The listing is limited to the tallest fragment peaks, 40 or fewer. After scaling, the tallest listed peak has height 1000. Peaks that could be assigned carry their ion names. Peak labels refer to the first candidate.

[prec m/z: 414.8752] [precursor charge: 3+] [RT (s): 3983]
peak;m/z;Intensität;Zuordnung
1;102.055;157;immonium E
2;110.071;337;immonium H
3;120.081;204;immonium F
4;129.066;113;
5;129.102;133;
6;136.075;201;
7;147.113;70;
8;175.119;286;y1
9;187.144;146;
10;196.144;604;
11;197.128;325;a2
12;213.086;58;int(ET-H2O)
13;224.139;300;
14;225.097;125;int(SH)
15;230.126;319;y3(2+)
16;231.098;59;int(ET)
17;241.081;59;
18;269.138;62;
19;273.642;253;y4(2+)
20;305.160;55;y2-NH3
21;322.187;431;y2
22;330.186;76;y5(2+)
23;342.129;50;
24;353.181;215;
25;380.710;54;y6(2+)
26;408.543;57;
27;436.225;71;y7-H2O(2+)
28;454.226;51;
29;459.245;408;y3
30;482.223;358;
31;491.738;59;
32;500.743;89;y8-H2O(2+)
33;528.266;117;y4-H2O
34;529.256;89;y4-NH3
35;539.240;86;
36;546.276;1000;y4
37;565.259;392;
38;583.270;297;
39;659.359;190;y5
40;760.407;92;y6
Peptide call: [Gln->pyro-Glu]-QIEETLSHFR
Assignment confidence: 0.99
PTMs: cyclisation to pyroglutamate on the N-terminus; Calculated monoisotopic mass: 1241.6041 Da; Error: -0.2 ppm; Share of listed intensity explained: 60%; Cleavages seen: 6 of 9; Protein: Hexokinase-1 (Hk1, P17710); Taxon: Mus musculus; Order not fixed by the main ion series: Q1-E4

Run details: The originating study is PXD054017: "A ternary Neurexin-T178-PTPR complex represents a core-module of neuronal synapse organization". Species listed for the study: Mus musculus and Rattus norvegicus. Sample details: material: brain membrane fraction; treatment: none (input membranes); method: Q Exactive HF-X, HCD top25. The proteins had been digested by trypsin. MS/MS fragmentation: HCD.